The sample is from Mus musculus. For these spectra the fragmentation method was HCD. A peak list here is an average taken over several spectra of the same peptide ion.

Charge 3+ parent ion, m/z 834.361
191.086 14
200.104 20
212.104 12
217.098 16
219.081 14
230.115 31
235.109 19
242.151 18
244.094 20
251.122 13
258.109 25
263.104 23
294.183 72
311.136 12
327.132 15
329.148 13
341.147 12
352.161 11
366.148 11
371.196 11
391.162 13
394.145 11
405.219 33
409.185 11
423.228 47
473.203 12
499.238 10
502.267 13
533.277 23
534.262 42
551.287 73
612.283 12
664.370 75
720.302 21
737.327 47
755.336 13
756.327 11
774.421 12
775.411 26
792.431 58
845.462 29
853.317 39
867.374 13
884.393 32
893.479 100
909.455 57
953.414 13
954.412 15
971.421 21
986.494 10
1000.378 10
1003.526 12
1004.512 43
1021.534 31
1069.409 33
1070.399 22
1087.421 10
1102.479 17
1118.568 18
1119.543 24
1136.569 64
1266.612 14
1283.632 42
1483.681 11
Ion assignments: 294.183 y2 | 423.228 y3 | 551.287 y4 | 664.370 y5 | 792.431 y6 | 893.479 y7 | 1021.534 y8 | 1136.569 y9 | 1283.632 y10 | 200.104 b3 | 329.148 b4 | 473.203 b6 | 853.317 b9 | 1000.378 b10 | 1087.421 b11 | 405.219 y3-H2O | 533.277 y4-H2O | 534.262 y4-NH3 | 774.421 y6-H2O | 775.411 y6-NH3 | 1003.526 y8-H2O | 1004.512 y8-NH3 | 502.267 y8-H2O²⁺ | 1118.568 y9-H2O | 1119.543 y9-NH3 | 1266.612 y10-NH3 | 311.136 b4-H2O | 755.336 b9-H3PO4 | 1069.409 b11-H2O | 1070.399 b11-NH3 | 191.086 internal SM-CO | 212.104 internal QT-H2O | 217.098 internal FS-H2O | 219.081 internal SM | 230.115 internal QT | 235.109 internal FS | 242.151 internal QI | 244.094 internal DQ | 258.109 internal QE | 263.104 internal FD | 366.148 internal FSM | 371.196 internal IQE | 391.162 internal FDQ | 394.145 internal MFD | 756.327 b9-H3PO4 M+1
Best candidate: AGAEGSS[+79.9663]NVFSMFDQTQIQEFK (80%); AGAEGS[+79.9663]SNVFSMFDQTQIQEFK (15%)
Same sequence; the site is what is uncertain.
Source protein: Myosin regulatory light chain 11 (Myl11, P97457)